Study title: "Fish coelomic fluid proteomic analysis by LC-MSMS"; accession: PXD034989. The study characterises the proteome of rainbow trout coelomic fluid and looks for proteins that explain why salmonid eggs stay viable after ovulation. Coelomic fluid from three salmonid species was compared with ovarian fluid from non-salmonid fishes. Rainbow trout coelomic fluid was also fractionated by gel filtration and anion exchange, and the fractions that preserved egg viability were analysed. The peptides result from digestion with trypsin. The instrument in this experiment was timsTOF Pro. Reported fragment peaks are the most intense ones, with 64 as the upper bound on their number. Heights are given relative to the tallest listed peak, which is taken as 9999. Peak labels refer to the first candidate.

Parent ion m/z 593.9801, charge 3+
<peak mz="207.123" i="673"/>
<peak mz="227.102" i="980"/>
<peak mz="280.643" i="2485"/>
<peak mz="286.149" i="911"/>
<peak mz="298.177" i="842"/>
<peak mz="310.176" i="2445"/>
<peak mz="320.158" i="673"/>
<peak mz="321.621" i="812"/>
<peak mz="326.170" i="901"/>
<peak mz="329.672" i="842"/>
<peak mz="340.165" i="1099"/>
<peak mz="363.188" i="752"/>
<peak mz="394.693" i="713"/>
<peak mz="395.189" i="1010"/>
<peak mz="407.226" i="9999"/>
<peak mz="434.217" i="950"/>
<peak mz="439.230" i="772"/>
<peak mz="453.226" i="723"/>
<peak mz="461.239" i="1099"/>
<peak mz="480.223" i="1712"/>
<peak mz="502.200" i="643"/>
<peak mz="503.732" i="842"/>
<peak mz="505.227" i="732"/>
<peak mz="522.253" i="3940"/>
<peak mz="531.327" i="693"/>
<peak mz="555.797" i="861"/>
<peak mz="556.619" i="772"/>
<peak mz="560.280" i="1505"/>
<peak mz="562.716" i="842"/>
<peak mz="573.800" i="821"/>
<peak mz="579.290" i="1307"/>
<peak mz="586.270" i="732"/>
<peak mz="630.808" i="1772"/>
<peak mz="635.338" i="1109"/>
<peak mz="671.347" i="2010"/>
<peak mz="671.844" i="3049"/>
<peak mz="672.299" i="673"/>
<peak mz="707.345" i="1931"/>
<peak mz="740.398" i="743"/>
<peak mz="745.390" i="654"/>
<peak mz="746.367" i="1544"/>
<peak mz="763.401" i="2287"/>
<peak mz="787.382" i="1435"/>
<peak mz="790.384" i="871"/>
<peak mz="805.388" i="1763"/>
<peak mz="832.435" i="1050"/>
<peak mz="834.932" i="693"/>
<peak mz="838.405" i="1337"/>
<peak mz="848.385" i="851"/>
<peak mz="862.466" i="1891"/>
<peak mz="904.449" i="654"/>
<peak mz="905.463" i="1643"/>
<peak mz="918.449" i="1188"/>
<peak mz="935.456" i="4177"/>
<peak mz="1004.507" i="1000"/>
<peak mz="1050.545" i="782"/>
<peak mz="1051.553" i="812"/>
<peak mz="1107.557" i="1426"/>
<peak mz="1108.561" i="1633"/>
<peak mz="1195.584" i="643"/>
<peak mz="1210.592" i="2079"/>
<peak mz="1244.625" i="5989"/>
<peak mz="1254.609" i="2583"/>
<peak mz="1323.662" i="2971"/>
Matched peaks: y3 (407.23); y11 (1244.63); y4 (522.25); y12++ isotope (671.84); y12-H2O (1323.66); y2 (310.18); y6 (763.40); y12++ (671.35); y7 (862.47); PHGST internal (480.22); y10 isotope (1108.56); y6-NH3 (746.37); PEVPH internal (560.28); y10 (1107.56); PHGSTV internal (579.29); y5 (635.34); PEV internal (326.17); y9 isotope (1051.55); y9 (1050.55); y4-NH3 (505.23); y6-H2O (745.39)
Leading candidate: LPEVPHGSTVQIDPYK
Certainty: very strong, 99%
Calculated mass: 1778.9203 Da
Precursor error: -1.0 ppm
Explained intensity: 50%
Cleavages seen: 10 of 15
Stretches of unproven order: L1-V4, S8-T9, Y15-K16